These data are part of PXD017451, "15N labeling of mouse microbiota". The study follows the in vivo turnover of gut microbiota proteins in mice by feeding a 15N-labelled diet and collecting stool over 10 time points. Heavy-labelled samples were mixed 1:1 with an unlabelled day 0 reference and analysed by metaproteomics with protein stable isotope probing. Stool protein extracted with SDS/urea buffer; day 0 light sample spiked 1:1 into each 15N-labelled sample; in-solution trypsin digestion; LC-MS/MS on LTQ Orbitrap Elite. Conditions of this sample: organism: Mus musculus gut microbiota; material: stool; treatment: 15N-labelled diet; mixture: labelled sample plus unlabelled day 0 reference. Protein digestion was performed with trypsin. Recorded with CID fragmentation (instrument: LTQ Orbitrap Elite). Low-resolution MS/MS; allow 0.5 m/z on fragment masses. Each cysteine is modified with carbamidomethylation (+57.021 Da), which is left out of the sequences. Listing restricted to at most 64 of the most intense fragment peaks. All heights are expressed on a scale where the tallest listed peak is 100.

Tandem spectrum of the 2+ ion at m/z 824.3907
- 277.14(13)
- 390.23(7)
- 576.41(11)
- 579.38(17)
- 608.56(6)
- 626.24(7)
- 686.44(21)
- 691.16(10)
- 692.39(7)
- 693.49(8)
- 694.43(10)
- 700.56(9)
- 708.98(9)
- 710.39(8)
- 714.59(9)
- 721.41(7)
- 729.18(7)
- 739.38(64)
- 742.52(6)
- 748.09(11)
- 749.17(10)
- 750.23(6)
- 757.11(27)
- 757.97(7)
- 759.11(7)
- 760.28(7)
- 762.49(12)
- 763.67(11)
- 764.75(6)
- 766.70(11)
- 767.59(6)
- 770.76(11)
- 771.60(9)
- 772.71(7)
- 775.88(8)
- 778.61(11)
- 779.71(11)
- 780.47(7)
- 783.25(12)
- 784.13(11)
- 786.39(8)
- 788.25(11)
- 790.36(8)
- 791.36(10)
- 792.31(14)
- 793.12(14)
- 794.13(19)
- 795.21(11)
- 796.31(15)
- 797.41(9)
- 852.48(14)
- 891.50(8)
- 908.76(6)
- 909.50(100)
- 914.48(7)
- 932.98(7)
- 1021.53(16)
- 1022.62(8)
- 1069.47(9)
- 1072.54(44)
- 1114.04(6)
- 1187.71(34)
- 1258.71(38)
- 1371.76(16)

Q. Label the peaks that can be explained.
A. 579.38 (y5); 852.48 (y7 +IC); 909.50 (y8 +G); 1072.54 (y9 +Y); 1187.71 (y10 +D); 1258.71 (y11 +A); 1371.76 (y12 +I); 686.44 (y12^2); 277.14 (b2 +FE); 390.23 (b3 +I); 576.41 (b5 +AD); 796.31 (b7 +YG); 1069.47 (b9 +IC); 739.38 (y6 or b6); 891.50 (b8-H2O or y8-H2O); 797.41 (b7 M+1)

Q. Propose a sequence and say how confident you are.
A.
1. FEIADYGICGDLFK (99%)

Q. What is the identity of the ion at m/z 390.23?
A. That's b3 at m/z 390.23, in other words the first 3 residues (FEI), charge 1+.

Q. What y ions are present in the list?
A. y5, y7, y8, y9, y10, y11 and y12.

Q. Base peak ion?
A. Ion: y8. m/z: 909.50. Corresponds to the last 8 residues (GICGDLFK), charge 1+.